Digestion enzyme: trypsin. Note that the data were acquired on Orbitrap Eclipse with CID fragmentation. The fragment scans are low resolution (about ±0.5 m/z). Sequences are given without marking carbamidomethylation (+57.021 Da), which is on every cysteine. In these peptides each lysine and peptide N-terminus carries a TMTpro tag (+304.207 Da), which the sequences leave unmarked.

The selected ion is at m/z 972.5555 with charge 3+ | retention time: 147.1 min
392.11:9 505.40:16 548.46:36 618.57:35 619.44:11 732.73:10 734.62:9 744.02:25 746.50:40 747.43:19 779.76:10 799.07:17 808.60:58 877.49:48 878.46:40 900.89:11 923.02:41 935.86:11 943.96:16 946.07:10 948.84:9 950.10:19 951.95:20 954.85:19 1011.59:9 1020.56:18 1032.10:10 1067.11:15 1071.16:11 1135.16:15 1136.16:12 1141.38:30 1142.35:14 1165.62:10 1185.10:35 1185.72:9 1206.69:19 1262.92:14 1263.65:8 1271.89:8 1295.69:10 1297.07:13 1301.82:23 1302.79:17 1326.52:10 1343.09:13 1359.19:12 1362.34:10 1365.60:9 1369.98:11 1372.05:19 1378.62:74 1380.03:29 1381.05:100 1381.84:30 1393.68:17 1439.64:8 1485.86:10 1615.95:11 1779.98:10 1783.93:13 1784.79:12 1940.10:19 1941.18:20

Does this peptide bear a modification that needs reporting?
Modifications to report: none.

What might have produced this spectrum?
SLLQMVPLDEGASERPLQVPK (confident, 99%)

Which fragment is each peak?
b5+ (877.49), b4+ (746.50), y2+ (548.46), b3+ (618.57), b19++ (1185.10), b9+ (1301.82), y15+ iso1 (1941.18), b4+ iso1 (747.43), y15+ (1940.10), y16++ (1020.56), b9+ iso1 (1302.79), b2+ (505.40), b18++ (1135.16), y20++ (1262.92), b3+ iso1 (619.44), b17++ (1071.16), b12++ (779.76), y11+ (1485.86), b1+ (392.11), y11-H2O++ (734.62)

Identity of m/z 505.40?
m/z 505.40 is b2+: the first 2 residues (SL), charge 1+.